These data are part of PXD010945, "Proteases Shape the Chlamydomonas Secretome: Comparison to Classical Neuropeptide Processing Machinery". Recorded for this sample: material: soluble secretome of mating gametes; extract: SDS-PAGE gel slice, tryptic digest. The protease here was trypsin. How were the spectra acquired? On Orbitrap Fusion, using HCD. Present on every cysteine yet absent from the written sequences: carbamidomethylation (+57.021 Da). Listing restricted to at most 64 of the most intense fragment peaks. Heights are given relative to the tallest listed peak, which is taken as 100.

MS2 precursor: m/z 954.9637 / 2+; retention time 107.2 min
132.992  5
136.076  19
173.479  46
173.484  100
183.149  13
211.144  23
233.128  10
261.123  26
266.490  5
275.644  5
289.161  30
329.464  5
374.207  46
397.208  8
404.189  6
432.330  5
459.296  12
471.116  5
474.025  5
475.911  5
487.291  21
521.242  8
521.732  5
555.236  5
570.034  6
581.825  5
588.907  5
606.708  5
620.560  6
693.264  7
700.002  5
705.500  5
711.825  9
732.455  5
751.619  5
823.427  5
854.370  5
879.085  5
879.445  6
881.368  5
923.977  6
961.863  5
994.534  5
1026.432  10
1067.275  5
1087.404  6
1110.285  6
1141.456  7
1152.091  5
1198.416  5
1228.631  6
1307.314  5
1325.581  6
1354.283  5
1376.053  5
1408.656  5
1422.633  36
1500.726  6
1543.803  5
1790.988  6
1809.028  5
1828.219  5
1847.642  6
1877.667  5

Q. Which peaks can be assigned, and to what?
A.
- 136.076: imm(Y)
- 183.149: a2
- 211.144: b2
- 289.161: y3
- 374.207: b3
- 397.208: PLAD internal
- 404.189: y4
- 459.296: a4
- 487.291: b4
- 693.264: y6
- 711.825: y13(2+)
- 1026.432: y9
- 1141.456: y10
- 1325.581: y12
- 1422.633: y13

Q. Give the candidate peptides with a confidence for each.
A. LPYLPLADAYVCEN(deam)GGR (prob. 0.99)

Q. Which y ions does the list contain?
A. y3, y4, y6, y9, y10, y12 and y13.

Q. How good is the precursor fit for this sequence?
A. Expected m/z 954.9617; deviation +2.1 ppm.

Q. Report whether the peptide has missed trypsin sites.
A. No.